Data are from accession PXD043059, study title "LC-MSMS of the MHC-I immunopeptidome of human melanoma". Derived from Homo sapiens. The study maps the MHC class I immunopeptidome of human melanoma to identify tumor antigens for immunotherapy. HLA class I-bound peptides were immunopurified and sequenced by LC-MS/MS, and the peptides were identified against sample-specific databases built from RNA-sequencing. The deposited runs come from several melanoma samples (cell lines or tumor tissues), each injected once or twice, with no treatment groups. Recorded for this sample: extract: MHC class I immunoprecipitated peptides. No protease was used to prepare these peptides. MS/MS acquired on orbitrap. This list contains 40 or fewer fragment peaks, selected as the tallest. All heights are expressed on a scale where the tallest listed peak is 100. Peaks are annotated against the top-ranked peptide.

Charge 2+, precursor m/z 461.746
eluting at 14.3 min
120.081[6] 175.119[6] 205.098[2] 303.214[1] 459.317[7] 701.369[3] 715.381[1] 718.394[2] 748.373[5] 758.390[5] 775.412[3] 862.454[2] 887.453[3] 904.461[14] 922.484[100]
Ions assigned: 120.081 -> imm F, 175.119 -> y1, 205.098 -> b2, 303.214 -> y2, 459.317 -> y3, 701.369 -> y6-NH3, 718.394 -> y6, 748.373 -> b7, 758.390 -> y7-NH3, 775.412 -> y7, 922.484 -> p
Best candidate: FGSGDRKR
Match probability: 0.99
Next best: none close
Chemical formula: C38H63N15O12
Calculated monoisotopic mass: 921.4781 Da
Share of listed intensity explained: 88%
Backbone bonds with an ion: 5 of 7
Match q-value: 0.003
Residues whose order the peaks leave open: S3-D5